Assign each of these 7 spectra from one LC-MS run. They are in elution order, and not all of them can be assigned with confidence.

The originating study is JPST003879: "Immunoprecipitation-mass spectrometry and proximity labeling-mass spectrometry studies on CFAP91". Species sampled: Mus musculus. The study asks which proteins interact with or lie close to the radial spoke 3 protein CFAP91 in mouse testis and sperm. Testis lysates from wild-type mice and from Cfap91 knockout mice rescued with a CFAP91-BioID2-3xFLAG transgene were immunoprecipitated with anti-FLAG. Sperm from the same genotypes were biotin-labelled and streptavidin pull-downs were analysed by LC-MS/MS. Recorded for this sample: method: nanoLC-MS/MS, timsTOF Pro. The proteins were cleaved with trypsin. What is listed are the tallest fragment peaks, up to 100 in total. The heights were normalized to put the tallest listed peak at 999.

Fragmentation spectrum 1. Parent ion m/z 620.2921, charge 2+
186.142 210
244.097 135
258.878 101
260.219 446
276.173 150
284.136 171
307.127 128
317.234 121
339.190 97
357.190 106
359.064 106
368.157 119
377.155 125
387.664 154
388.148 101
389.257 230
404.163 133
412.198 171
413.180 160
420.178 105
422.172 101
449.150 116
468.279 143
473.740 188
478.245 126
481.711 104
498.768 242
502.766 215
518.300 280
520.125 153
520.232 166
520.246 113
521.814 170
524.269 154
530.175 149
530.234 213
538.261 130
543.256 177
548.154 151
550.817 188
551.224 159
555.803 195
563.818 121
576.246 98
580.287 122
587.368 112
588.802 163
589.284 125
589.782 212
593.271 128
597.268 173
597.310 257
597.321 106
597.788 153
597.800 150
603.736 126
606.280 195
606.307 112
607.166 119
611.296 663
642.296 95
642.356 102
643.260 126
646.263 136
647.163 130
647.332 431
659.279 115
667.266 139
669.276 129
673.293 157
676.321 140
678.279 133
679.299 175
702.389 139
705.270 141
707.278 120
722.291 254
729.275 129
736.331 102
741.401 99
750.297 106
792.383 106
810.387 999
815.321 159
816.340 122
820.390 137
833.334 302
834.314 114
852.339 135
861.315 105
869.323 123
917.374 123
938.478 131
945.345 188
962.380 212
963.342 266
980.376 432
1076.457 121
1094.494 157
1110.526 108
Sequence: ED[Carbamidomethyl]KYEEEIK - possible; alternatively [Carbamidomethyl]-EDKYEEEIK - unlikely
Localization is not certain.
Marked peaks for the first candidate:
  611.30 p-18^2
  647.33 y5
  705.27 b5-17
  722.29 b5
  792.38 y6-18
  810.39 y6
  833.33 b6-18
  834.31 b6-17
  938.48 y7
  962.38 b7-18
  963.34 b7-17
  980.38 b7
  1076.46 b8-17
  1110.53 y8

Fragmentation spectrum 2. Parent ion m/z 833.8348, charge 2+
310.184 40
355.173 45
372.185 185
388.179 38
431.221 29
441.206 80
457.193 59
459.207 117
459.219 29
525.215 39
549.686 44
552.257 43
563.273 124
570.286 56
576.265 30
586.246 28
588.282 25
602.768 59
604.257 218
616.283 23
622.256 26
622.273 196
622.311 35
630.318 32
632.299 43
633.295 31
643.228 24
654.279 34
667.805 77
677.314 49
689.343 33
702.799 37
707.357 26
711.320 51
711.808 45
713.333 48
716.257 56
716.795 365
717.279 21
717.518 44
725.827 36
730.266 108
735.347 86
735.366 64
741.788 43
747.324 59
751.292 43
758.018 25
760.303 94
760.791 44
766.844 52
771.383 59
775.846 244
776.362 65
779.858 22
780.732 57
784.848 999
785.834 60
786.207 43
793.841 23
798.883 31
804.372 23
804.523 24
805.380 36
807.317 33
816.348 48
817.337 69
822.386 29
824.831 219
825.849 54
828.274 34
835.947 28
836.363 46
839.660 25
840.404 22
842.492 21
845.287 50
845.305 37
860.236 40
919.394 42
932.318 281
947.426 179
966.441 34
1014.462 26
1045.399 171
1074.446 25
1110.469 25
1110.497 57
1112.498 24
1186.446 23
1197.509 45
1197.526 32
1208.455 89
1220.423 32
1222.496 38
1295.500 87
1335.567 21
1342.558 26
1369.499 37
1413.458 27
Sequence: FSHSYLSDS[Phospho]DTEAK - probable; alternatively FSHSYLSDSDT[Phospho]EAK - unlikely
Localization is not certain.
Marked peaks for the first candidate:
  431.22 y4-17
  459.21 b4
  563.27 y5
  604.26 b5-18
  622.26 b5
  632.30 y6-98
  667.81 y12-98^2
  707.36 a6
  711.32 y13-98^2
  711.81 b13-98^2
  716.26 b12-18^2
  716.80 y12^2
  730.27 y6
  735.35 b6
  747.32 y7-98
  751.29 y13-18^2
  760.30 y13^2
  760.79 b13^2
  784.85 p-98^2
  804.37 b7-18
  822.39 b7
  824.83 p-18^2
  828.27 y7-17
  845.29 y7
  919.39 b8-18
  932.32 y8
  947.43 y9-98
  1045.40 y9
  1110.50 y10-98
  1197.53 y11-98
  1208.46 y10
  1222.50 b11-98
  1295.50 y11

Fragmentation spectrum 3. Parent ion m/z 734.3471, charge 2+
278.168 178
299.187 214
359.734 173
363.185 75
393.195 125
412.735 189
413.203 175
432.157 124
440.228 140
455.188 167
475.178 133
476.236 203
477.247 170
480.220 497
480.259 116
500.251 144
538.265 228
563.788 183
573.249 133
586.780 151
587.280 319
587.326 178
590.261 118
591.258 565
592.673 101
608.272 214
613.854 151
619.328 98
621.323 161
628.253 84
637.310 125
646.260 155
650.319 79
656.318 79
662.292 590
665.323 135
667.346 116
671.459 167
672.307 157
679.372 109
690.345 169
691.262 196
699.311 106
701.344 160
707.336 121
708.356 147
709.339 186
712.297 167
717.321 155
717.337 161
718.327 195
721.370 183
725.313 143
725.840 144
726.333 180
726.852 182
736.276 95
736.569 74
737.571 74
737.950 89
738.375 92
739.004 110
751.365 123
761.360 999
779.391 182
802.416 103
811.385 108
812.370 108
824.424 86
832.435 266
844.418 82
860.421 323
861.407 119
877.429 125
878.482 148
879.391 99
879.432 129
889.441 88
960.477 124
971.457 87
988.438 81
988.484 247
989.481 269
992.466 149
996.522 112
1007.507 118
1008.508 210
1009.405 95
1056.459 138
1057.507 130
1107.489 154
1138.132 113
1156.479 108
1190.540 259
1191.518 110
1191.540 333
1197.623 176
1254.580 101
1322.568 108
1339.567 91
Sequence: [Carbamidomethyl]-RFDDAVVQSDMK - likely
Marked peaks:
  480.22 y4
  538.27 b9^2
  573.25 b4-18
  586.78 b10-18^2
  590.26 y5-18
  591.26 b4
  608.27 y5
  662.29 b5
  707.34 y6
  725.84 p-17^2
  761.36 b6
  832.44 a7
  860.42 b7
  877.43 y8
  971.46 b8-17
  988.48 b8
  989.48 b8 13C
  992.47 y9
  1057.51 b9-18
  1107.49 y10
  1190.54 b10
  1191.54 b10 13C
  1254.58 y11

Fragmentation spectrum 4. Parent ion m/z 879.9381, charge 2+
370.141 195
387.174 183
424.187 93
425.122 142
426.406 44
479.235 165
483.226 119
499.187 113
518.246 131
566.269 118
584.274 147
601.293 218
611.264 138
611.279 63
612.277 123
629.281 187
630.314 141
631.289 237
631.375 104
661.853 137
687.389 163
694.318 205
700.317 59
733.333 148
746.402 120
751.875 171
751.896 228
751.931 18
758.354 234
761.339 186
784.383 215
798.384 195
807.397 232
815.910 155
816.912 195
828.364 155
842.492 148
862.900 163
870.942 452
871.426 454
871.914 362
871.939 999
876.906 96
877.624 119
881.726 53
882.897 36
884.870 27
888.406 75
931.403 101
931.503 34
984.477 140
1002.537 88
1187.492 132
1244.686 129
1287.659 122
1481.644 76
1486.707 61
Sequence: QEEELQAK[Carbamidomethyl]DEELLK - unlikely; alternatively QEEELQAKD[Carbamidomethyl]EELLK - unlikely
Localization is not certain.
Marked peaks for the first candidate:
  611.26 b5-18
  629.28 b5
  631.38 y5
  746.40 y6
  798.38 b13-17^2
  807.40 y13-17^2
  815.91 y13^2
  828.36 b7
  870.94 p-18^2
  871.43 p-17^2
  931.50 y7
  1002.54 y8

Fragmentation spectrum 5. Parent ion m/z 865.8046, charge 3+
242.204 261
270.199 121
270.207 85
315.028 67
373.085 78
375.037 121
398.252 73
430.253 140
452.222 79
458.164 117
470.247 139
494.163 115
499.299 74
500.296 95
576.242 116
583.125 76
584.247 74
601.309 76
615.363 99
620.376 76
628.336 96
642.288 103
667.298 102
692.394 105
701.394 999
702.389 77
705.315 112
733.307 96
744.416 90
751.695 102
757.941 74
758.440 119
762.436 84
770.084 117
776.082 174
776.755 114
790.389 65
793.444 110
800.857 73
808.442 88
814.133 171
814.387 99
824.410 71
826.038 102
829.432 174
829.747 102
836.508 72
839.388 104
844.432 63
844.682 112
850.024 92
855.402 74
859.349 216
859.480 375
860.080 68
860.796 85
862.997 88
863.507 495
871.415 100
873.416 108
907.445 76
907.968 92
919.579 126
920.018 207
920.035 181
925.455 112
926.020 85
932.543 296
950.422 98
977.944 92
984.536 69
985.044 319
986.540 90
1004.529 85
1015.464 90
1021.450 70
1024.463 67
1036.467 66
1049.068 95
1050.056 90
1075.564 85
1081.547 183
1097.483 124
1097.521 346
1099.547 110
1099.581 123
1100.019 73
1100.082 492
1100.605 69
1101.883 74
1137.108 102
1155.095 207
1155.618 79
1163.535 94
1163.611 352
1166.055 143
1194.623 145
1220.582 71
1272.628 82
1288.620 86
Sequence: [Carbamidomethyl]-VLQTEENPLLPDEKPAPGLVPGPK - unlikely
Marked peaks:
  628.34 b5
  692.39 y14-18^2
  701.39 y14^2
  757.94 y15^2
  758.44 y15^2 13C
  776.08 y22^3
  863.00 y17^2
  871.42 b7
  907.97 b16-17^2
  920.02 y18^2
  932.54 y10
  984.54 y19^2
  1049.07 y20^2
  1050.06 b19^2
  1081.55 b9
  1099.58 b20^2
  1155.10 y22-17^2
  1163.61 y22^2
  1194.62 b10

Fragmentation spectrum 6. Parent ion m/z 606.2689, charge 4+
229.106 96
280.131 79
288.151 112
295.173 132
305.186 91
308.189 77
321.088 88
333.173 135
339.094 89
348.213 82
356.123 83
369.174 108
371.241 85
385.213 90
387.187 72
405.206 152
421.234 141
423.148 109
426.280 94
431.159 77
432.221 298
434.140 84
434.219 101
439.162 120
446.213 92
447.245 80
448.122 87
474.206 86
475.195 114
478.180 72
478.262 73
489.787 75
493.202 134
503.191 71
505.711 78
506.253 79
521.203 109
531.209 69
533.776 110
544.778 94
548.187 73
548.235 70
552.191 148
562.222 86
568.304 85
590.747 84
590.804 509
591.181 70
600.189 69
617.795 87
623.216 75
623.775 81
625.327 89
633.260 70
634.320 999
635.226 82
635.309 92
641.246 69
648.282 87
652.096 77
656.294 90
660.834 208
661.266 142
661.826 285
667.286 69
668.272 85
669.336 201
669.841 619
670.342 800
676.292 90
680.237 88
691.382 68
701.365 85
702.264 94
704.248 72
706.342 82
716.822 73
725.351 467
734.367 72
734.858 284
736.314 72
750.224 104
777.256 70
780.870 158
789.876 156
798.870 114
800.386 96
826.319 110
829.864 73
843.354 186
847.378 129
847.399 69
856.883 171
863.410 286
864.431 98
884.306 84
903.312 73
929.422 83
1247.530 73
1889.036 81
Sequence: NAFAC[Carbamidomethyl]FDEEASGFIH[Carbamidomethyl]EDHLR - unlikely
Marked peaks:
  432.22 y6^2
  439.16 int(H[Carbamidomethyl]ED)
  590.80 y9^2
  634.32 y10^2
  660.83 y11-18^2
  669.34 y5
  669.84 y11^2
  670.34 y11^2 13C
  725.35 y12-18^2
  734.37 y12^2
  789.88 y13-18^2
  798.87 y13^2
  826.32 b7
  847.38 y14-18^2
  863.41 y6

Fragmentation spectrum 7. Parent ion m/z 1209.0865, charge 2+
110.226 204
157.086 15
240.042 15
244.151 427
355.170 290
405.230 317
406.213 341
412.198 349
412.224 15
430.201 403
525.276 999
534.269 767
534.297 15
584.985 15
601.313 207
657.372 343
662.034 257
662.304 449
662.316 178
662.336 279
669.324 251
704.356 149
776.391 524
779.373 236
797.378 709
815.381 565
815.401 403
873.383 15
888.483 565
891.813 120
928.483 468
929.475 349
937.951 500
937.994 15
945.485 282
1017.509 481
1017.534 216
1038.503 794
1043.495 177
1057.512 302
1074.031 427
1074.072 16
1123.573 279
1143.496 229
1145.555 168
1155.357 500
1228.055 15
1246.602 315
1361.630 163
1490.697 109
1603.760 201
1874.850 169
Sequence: [Carbamidomethyl]-DVASLGSQLQDTQELLQEETR - unlikely
Marked peaks:
  430.20 b4
  525.28 b5-18
  662.32 y5
  669.32 b7-18
  797.38 b8-18
  815.38 b8
  888.48 y7
  928.48 b9
  937.95 y16^2
  1017.51 y8
  1038.50 b10-18
  1361.63 y11